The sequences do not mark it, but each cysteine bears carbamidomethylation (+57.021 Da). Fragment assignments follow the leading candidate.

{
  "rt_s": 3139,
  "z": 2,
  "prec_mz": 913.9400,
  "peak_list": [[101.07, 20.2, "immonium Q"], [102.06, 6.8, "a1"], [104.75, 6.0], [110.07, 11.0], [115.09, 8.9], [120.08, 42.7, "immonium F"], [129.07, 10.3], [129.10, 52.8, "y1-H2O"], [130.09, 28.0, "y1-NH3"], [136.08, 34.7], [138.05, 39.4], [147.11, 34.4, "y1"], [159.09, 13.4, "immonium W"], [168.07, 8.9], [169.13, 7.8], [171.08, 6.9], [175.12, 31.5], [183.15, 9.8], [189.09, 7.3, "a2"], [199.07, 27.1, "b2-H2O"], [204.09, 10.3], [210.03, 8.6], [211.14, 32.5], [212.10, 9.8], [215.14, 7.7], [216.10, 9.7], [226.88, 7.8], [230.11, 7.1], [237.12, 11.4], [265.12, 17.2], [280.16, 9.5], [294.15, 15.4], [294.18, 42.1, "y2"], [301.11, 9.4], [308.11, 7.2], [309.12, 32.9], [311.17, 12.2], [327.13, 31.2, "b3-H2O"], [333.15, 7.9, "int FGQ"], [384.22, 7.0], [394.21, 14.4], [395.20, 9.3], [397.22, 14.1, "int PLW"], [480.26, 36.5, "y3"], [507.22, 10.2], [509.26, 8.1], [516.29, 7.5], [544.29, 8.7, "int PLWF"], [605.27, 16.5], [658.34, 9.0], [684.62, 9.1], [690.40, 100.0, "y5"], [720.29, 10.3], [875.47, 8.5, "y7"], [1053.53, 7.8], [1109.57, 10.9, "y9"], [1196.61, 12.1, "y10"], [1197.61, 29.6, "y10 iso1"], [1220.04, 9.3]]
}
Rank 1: ESQDGLSSFGQPLWFK selected as M+1 (90%)
Bond coverage: 7 of 15; Order taken from the database: E1-L6, S8-F9, G10-Q11, P12-L13

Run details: This one is from Homo sapiens. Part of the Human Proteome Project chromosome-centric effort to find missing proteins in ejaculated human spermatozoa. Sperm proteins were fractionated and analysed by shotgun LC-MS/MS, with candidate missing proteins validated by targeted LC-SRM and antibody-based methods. Sample details: material: ejaculated spermatozoa. Digested with trypsin. Fragmentation used: HCD.